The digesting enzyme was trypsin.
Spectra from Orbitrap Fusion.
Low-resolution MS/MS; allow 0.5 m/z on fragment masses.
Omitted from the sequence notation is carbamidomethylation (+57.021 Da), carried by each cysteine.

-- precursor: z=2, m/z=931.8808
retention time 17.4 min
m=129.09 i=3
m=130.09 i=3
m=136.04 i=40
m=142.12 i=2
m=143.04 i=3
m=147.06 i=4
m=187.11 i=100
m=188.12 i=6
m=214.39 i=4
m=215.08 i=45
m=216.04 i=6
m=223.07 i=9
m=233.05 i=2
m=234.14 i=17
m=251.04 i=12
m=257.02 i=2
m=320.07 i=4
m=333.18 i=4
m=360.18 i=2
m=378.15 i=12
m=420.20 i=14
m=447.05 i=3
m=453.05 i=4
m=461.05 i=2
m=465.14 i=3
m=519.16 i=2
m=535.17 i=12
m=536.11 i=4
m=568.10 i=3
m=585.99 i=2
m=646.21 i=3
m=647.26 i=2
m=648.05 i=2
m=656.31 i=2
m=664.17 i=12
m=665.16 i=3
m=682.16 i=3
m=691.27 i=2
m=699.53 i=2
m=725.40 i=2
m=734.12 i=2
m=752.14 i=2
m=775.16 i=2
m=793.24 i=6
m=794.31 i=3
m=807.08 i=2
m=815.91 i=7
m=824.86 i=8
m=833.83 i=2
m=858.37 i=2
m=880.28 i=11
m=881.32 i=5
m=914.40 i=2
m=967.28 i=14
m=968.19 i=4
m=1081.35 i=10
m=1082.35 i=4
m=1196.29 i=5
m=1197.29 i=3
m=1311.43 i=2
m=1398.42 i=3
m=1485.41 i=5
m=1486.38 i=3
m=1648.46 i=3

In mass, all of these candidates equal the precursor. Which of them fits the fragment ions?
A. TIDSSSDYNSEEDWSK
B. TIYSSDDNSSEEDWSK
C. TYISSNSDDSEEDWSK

Final answer: B, TIYSSDDNSSEEDWSK.

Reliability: confident
Fragment assignments:
y1+ +K: 147.06
y2+ +S: 234.14
y3+ +W: 420.20
y4+ +D: 535.17
y5+ +E: 664.17
y6+ +E: 793.24
y7+ +S: 880.28
y8+ +S: 967.28
y9+ +N: 1081.35
y10+ +D: 1196.29
y11++ +D: 656.31
y12+ +S: 1398.42
y13+ +S: 1485.41
y14+ +Y: 1648.46
y14++: 824.86
b2+ +TI: 215.08
b3+ +Y: 378.15
b4+ +S: 465.14
y1-H2O+: 129.09
y1-NH3+: 130.09
y5-H2O+: 646.21
y6-H2O+: 775.16
b3-H2O+: 360.18
b4-H2O+: 447.05
a2+: 187.11
Imm-Y: 136.04
y4+ isotope: 536.11
y5+ isotope: 665.16
y6+ isotope: 794.31
y8+ isotope: 968.19
y9+ isotope: 1082.35
y10+ isotope: 1197.29
y13+ isotope: 1486.38